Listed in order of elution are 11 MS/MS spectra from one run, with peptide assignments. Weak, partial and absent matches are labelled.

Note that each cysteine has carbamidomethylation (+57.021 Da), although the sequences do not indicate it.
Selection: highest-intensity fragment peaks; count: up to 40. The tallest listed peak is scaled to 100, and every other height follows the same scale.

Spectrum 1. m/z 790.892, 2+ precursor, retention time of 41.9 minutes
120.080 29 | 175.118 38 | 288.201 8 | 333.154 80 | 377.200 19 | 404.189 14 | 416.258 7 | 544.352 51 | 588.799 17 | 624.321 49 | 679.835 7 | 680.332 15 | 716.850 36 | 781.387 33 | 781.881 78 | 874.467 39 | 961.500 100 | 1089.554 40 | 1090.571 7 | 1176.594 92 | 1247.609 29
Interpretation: FGQASQSNTDKQLR with an M+1 precursor
Confidence: 95%
Formula: C65H106N22O24
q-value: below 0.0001
From protein: ATP-dependent lipid A-core flippase (msbA, Q88D92)
Matched peaks: y1 +R = 175.12, y2 +L = 288.20, y3 +Q = 416.26, y4 +K = 544.35, y7 +NTD = 874.47, y8 +S = 961.50, y9 +Q = 1089.55, y10 +S = 1176.59, y10++ = 588.80, y11 +A = 1247.61, y11++ = 624.32, y13++ +GQ = 716.85, b3 +FGQ = 333.15, b4 +A = 404.19, y12-NH3++ = 679.84, parent-H2O++ = 781.39, parent-NH3++ = 781.88, immonium F = 120.08, y12-NH3++ isotope = 680.33

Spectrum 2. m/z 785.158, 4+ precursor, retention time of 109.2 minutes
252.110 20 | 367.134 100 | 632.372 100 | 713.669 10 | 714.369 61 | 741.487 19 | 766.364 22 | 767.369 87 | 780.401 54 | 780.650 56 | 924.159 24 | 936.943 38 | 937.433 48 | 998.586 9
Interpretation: GGHDPYKVYAAYHQAVN[+0.9840]HKEQPTVILAK with an M+2 precursor
Confidence: 35%
Lower-ranked matches: GGHDPYKVYAAYHQAVNHKEQPTVILAK with an M+3 precursor 15%; GGHDPYKVYAAYHQ[+0.9840]AVNHKEQPTVILAK with an M+2 precursor 10%
Matched peaks (first sequence): y7 = 741.49, y9 +EQ = 998.59, y11++ +HK = 632.37, b3 +GGH = 252.11, b4 +D = 367.13, b17++ = 936.94, parent-NH3++++ = 780.40, parent-NH3++++ isotope = 780.65

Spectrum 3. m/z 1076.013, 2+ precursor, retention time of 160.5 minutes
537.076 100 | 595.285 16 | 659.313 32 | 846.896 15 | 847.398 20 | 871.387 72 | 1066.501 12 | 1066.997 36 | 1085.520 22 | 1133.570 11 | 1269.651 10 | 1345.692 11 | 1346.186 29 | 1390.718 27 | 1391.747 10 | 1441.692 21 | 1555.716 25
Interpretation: VQTEHNGDALTLPDYFSSR with an M+1 precursor
Confidence: 90%
Formula: C93H140N26O33
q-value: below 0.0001
From protein: Sodium/proline symporter (putP, Q88D81)
Matched peaks: y5 = 659.31, y7 +PD = 871.39, y9 +TL = 1085.52, y11 +AL = 1269.65, y13 +GD = 1441.69, y14 +N = 1555.72, y15++ +H = 846.90, b5 = 595.29, parent-H2O++ = 1066.50, parent-NH3++ = 1067.00, y15++ isotope = 847.40

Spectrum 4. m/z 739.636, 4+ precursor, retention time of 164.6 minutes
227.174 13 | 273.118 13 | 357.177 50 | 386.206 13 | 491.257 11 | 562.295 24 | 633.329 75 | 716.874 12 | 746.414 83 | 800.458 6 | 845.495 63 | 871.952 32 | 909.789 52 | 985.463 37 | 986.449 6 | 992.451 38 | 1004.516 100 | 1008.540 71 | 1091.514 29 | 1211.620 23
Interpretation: LIEVNRELEDPNVWNKPEYAQALGR with an M+2 precursor
Confidence: 60%
Matched peaks: y9 = 1004.52, y12++ +WNK = 716.87, y15++ +PNV = 871.95, y23+++ = 909.79, b2 +LI = 227.17, b10 = 1211.62, y17-NH3++ = 985.46

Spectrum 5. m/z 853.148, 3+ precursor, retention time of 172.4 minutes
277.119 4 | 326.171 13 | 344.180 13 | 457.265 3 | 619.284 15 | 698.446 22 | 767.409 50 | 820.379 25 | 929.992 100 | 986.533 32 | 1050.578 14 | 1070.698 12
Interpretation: ITELKLPLDHPDEALREAIVQR with an M+1 precursor
Confidence: 50%
Lower-ranked matches: ITELKLPIDHPEEDLRAAIVQR with an M+1 precursor 10%
Matched peaks (first sequence): y13++ = 767.41, y16++ +PLD = 929.99, y17++ +L = 986.53, y18++ +K = 1050.58, b3 +ITE = 344.18, b4 +L = 457.27, b6 +KL = 698.45, b3-H2O = 326.17

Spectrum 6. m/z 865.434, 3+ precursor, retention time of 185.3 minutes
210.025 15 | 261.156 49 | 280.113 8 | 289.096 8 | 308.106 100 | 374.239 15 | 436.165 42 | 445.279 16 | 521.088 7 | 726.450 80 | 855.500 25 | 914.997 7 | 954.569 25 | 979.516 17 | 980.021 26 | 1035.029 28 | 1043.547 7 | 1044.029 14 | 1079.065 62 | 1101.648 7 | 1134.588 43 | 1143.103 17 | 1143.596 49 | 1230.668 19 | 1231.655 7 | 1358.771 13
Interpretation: FCQAQEGNEAVKEFVEPLAAINK with an M+2 precursor
Confidence: 50%
Lower-ranked matches: FCQAQEGNEAVKEFVEPLAALNK with an M+2 precursor 50%
Matched peaks (first sequence): y2 +NK = 261.16, y3 +I = 374.24, y4 +A = 445.28, y7 +PLA = 726.45, y8 +E = 855.50, y9 +V = 954.57, y10 +F = 1101.65, y11 +E = 1230.67, y12 +K = 1358.77, y17++ = 915.00, y18++ +E = 979.52, y19++ +Q = 1043.55, y20++ +A = 1079.07, y21++ +Q = 1143.10, b2 +FC = 308.11, b3 +Q = 436.17, y19-NH3++ = 1035.03, y21-NH3++ = 1134.59, a2 = 280.11, internal CQ = 289.10, y18++ isotope = 980.02, y21++ isotope = 1143.60

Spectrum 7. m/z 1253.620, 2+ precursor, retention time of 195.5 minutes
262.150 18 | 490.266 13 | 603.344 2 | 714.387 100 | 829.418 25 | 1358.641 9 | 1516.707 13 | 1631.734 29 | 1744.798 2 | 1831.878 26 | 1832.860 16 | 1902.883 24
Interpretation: IFASAIASLDSACQQLDPQQVSR with an M+1 precursor
Confidence: 45%
Lower-ranked matches: IFASAIASLDSACQQIDPQQVSR with an M+1 precursor 45%
Matched peaks (first sequence): y2 +SR = 262.15, y6 = 714.39, y7 +D = 829.42, y11 = 1358.64, y13 +SA = 1516.71, y14 +D = 1631.73, y15 +L = 1744.80, y16 +S = 1831.88, y17 +A = 1902.88, b5 = 490.27, b6 +I = 603.34

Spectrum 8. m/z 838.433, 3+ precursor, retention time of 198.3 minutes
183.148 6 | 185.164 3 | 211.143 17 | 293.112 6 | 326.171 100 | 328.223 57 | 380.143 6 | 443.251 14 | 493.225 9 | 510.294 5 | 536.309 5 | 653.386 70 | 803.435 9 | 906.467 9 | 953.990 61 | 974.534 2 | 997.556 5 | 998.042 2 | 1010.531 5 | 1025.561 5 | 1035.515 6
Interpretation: LSYELPGFEVTDAGLKIGEGSTTK with an M+1 precursor
Confidence: 60%
Matched peaks: y16++ = 803.44, y19++ +PGF = 953.99, b4 = 493.23, b19++ = 1010.53, internal SYE = 380.14

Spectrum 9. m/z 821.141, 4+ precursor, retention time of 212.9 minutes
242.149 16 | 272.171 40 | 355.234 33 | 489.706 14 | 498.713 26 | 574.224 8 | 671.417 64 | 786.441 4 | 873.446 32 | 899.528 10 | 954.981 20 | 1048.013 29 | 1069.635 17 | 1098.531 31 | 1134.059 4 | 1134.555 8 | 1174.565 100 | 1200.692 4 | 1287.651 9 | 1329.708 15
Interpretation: QGSGNYGYNAATGEYGDMIEMGILDPAKVTR with an M+3 precursor
Confidence: 90%
Formula: C140H216N38O49S2
Matched peaks: y6 = 671.42, y7 +D = 786.44, y8 +L = 899.53, y10 +GI = 1069.64, y11 +M = 1200.69, y12 +E = 1329.71, y16++ = 873.45, y17++ +Y = 954.98, y19++ +GE = 1048.01, y20++ +T = 1098.53, y21++ +A = 1134.06, y21++ isotope = 1134.56

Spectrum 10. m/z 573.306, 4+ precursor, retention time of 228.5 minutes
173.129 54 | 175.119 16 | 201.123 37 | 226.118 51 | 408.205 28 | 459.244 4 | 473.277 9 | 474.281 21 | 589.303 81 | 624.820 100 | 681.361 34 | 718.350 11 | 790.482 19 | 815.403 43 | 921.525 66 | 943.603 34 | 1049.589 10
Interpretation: GLENLDRHIEALIPEDWLR with an M+1 precursor
Confidence: 60%
Lower-ranked matches: GLENLDRHLEALIPEDWLR with an M+1 precursor 25%
Matched peaks (first sequence): y1 +R = 175.12, y3 +WL = 474.28, y4 +D = 589.30, y5 +E = 718.35, y6 +P = 815.40, y6++ = 408.21, b11++ = 624.82, b12++ +L = 681.36

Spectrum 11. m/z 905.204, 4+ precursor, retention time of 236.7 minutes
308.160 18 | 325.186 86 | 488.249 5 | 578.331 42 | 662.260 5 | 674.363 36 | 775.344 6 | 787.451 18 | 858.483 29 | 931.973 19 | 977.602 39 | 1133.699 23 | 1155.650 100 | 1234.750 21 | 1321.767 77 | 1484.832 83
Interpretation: MCEELLQGGAPGLHFYTLNQAEPSLAIWNNLK with an M+3 precursor
Confidence: 55%
Matched peaks: y5 = 674.36, y6 +I = 787.45, y7 +A = 858.48, y10 +PSL = 1155.65, y10++ = 578.33

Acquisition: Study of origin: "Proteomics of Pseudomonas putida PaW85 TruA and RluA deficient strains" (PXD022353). The sample derives from Pseudomonas putida KT2440. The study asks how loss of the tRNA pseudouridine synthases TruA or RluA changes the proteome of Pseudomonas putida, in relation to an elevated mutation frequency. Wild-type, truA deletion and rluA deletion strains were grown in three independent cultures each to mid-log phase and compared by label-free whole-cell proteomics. Experimental condition: strain: PaW85 (KT2440 isogenic); material: whole cells; genotype: truA deletion; medium: M9 glucose + casamino acids; time: mid-log phase. Digestion: trypsin. The instrument used was LTQ Orbitrap XL.